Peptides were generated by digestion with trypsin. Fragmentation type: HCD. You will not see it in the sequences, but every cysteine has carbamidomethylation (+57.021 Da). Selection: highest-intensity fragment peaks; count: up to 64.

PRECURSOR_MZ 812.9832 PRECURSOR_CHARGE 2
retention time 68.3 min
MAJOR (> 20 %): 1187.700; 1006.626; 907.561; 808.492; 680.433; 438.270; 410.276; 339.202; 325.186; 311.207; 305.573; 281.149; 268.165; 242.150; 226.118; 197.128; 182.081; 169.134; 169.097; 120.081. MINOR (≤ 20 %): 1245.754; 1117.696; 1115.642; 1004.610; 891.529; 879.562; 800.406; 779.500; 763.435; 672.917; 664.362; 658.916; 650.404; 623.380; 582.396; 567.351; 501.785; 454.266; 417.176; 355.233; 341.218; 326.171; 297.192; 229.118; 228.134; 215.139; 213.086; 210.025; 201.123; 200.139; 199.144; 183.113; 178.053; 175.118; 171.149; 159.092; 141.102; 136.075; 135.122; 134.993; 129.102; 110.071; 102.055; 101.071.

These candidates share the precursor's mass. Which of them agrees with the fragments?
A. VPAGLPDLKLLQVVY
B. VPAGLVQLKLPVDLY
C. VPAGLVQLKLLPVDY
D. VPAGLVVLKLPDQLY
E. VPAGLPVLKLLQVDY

A

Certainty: probable, 90%
Assigned peaks: {"immonium Q": 101.071, "immonium Y": 136.075, "a_2": 169.134, "y_1": 182.081, "b_2": 197.128, "internal PAG": 226.118, "internal AGL": 242.150, "b_3": 268.165, "y_2": 281.149, "a_4": 297.192, "b_4": 325.186, "internal LPD": 326.171, "internal PAGL": 339.202, "internal LQV": 341.218, "internal LLQ": 355.233, "a_5": 410.276, "b_5": 438.270, "internal PDLK": 454.266, "internal PDLKL": 567.351, "b_12 2+": 623.380, "b_13 2+": 672.917, "internal PDLKLL": 680.433, "b_8": 763.435, "b_9": 891.529, "b_10": 1004.610, "b_11": 1117.696, "y_10": 1187.700, "b_12": 1245.754}